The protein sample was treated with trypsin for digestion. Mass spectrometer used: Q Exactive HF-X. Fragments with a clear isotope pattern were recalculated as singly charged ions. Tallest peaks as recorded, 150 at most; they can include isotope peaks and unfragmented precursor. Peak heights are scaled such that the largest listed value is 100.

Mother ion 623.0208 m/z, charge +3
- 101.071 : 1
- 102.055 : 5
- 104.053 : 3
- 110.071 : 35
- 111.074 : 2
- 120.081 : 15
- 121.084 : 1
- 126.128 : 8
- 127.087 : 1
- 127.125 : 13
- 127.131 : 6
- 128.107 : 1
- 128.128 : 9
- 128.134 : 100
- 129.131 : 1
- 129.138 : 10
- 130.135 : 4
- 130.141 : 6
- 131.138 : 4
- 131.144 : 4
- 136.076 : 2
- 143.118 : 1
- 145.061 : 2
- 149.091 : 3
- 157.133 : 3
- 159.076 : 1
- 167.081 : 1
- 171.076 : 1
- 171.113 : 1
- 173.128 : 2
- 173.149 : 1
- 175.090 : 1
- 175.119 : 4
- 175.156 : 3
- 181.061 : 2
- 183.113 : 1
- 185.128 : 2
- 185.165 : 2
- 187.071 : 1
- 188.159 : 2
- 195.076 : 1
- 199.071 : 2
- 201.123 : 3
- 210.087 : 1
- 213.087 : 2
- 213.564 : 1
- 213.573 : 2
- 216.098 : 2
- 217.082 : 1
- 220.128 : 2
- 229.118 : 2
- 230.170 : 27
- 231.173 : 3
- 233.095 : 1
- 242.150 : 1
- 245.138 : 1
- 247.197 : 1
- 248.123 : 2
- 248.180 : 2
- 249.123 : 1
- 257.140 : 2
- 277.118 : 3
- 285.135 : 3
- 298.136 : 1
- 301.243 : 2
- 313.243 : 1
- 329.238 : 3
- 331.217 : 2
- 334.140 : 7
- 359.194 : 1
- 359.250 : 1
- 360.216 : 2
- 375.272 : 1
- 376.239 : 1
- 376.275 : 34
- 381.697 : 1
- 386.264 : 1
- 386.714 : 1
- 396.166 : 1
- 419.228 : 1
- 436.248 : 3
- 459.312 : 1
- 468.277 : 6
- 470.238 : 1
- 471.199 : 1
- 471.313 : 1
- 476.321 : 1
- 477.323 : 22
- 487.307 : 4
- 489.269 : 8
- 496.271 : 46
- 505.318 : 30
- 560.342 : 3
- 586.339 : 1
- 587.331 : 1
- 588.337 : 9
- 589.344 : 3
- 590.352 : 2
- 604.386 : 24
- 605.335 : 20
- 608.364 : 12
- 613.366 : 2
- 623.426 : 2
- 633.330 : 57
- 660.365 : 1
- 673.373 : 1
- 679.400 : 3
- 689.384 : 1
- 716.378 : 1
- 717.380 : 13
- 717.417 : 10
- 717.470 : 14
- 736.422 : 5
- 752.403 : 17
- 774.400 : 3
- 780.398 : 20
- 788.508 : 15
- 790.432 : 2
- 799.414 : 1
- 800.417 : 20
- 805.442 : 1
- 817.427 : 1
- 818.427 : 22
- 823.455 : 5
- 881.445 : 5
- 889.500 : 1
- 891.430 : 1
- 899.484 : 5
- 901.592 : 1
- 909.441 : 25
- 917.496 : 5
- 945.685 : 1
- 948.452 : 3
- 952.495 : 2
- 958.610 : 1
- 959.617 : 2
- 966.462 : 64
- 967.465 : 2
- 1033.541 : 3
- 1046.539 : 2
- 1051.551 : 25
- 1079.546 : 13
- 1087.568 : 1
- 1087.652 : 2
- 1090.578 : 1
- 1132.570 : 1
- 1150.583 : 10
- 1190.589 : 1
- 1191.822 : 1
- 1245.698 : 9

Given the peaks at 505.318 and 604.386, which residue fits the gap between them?
Observed difference: 99.068. Matching residue: valine (V). Residue mass: 99.068.

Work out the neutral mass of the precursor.
That works out to 1866.041 Da: (m/z − 1.00728) × 3.

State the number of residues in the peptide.
12 residues long.

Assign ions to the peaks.
- 102.055: imm. E
- 110.071: imm. H
- 111.074: imm. H 13C
- 120.081: imm. F
- 121.084: imm. F 13C
- 126.128: reporter ion
- 127.125: reporter ion
- 127.131: reporter ion
- 128.128: reporter ion
- 128.134: reporter ion
- 129.131: reporter ion
- 129.138: reporter ion
- 130.135: reporter ion
- 130.141: reporter ion
- 131.138: reporter ion
- 131.144: reporter ion
- 143.118: GI-CO internal
- 157.133: IA-CO internal
- 159.076: EG-CO internal
- 171.113: GI internal
- 185.128: IA internal
- 187.071: EG internal
- 201.123: VE-CO internal
- 229.118: VE internal
- 230.170: intact tag
- 231.173: intact tag 13C
- 242.150: GIA internal
- 249.123: FE-CO internal
- 257.140: HF-CO internal
- 277.118: FE internal
- 285.135: HF internal
- 331.217: a1
- 334.140: FEG internal
- 359.250: y1-NH3
- 376.275: y1
- 381.697: b4-H2O++
- 468.277: a2
- 471.199: HFEG internal
- 487.307: y2-H2O
- 496.271: b2
- 505.318: y2
- 604.386: y3
- 605.335: a3
- 633.330: b3
- 717.470: y4
- 752.403: a4
- 780.398: b4
- 788.508: y5
- 881.445: a5
- 891.430: b5-H2O
- 901.592: y6
- 909.441: b5
- 948.452: b6-H2O
- 958.610: y7
- 966.462: b6
- 967.465: b6 13C
- 1051.551: a7
- 1079.546: b7
- 1087.652: y8
- 1132.570: b8-H2O
- 1150.583: b8

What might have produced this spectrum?
(+229.16)-EHHFEGIALVEK(+229.16) (0.99)